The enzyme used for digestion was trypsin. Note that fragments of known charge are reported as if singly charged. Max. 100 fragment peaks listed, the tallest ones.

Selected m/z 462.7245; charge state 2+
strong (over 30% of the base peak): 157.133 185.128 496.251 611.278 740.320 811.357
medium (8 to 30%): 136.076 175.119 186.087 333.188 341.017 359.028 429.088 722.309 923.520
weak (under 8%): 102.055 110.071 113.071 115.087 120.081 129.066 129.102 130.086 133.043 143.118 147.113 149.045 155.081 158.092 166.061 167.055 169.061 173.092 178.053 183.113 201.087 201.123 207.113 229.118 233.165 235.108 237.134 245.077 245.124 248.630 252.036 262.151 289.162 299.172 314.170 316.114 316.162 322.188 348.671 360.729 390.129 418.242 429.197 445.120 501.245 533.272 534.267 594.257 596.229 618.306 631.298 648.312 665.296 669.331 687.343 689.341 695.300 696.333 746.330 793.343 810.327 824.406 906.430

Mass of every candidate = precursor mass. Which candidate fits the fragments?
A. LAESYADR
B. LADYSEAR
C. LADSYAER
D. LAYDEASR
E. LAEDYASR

E - LAEDYASR. For the b and y ions, the match counts are 6 for A, 4 for B, 4 for C, 6 for D and 11 for E.

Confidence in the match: 0.99
Assigned peaks:
102.06	imm(E)
136.08	imm(Y)
157.13	a2
158.09	y1-NH3
173.09	int(AE-CO)
175.12	y1
185.13	b2
201.09	int(AE)
207.11	int(YA-CO)
235.11	int(YA)
245.08	int(ED)
245.12	y2-NH3
248.63	y4^2
262.15	y2
314.17	b3
316.11	int(AED)
316.16	y3-NH3
333.19	y3
429.20	b4
496.25	y4
594.26	y5-NH3
611.28	y5
722.31	y6-H2O
740.32	y6
793.34	y7-H2O
811.36	y7